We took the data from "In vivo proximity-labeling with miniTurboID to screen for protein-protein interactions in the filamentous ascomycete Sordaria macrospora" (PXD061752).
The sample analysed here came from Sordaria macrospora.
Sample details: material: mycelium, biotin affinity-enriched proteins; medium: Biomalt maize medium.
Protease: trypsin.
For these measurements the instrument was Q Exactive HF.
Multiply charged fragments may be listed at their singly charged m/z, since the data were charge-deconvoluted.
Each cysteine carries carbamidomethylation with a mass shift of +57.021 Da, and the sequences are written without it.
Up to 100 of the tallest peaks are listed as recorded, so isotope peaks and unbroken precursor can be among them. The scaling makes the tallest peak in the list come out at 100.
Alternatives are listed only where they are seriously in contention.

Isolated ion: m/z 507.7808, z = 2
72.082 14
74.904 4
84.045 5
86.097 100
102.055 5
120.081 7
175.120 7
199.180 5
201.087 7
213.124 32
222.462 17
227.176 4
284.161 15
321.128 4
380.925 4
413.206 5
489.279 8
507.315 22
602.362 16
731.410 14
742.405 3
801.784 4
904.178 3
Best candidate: [+27.9949]-ALAEISNLR - high
Modifications: formylation on the N-terminus | Share of listed intensity explained: 70% | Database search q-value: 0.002 | Protein match: Nuclear segregation protein (SMACR_01685, A0A8S9A1Y0) | Residues: 149-157 | Protein's organism: Sordaria macrospora | Observed mass: 1013.547 Da
Marked peaks: 175.120 y1 | 489.279 y4 | 602.362 y5 | 731.410 y6 | 213.124 b2 | 284.161 b3 | 413.206 b4 | 201.087 int AE | 84.045 imm E-H2O | 86.097 imm L/I | 102.055 imm E